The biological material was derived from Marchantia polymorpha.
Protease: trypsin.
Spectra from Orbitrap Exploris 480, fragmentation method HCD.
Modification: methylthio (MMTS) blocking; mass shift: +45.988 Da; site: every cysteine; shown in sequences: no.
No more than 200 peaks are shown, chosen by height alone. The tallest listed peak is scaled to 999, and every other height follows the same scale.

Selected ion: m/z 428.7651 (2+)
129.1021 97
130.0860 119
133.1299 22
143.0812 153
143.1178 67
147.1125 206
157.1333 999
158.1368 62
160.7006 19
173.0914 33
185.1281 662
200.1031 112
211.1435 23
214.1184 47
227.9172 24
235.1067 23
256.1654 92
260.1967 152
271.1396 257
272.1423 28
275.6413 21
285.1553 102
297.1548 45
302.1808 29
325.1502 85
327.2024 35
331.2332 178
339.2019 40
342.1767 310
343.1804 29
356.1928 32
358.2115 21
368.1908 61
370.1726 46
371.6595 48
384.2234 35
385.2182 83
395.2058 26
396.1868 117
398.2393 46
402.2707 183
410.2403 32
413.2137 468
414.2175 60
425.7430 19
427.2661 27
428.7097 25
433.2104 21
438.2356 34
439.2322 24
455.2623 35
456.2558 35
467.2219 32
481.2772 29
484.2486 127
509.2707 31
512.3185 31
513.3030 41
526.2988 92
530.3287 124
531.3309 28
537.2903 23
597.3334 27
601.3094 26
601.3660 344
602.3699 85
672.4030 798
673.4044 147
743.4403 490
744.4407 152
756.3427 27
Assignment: LAAAQAAIK [very strong, 99%]
Molecular formula: C38H69N11O11
Monoisotopic mass: 855.5178 Da
Share of listed intensity explained: 76%
Bond coverage: 8 of 8
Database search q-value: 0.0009
Precursor neutral mass: 855.516 Da
Order not fixed by the main ion series: none
What each peak is:
| m/z | ion |
|---|---|
| 147.1125 | y1 |
| 260.1967 | y2 |
| 331.2332 | y3 |
| 402.2707 | y4 |
| 530.3287 | y5 |
| 601.3660 | y6 |
| 672.4030 | y7 |
| 743.4403 | y8 |
| 185.1281 | b2 |
| 256.1654 | b3 |
| 327.2024 | b4 |
| 455.2623 | b5 |
| 526.2988 | b6 |
| 597.3334 | b7 |
| 129.1021 | y1-H2O |
| 130.0860 | y1-NH3 |
| 513.3030 | y5-NH3 |
| 438.2356 | b5-NH3 |
| 509.2707 | b6-NH3 |
| 157.1333 | a2 |
| 427.2661 | a5 |
| 143.0812 | int AA |
| 200.1031 | int AQ |
| 214.1184 | int AAA |
| 271.1396 | int AAQ |
| 342.1767 | int AAAQ |
| 384.2234 | int QAAI |
| 158.1368 | a2 13C |
| 272.1423 | int AAQ 13C |
| 343.1804 | int AAAQ 13C |
| 531.3309 | y5 13C |
| 602.3699 | y6 13C |
| 673.4044 | y7 13C |
| 744.4407 | y8 13C |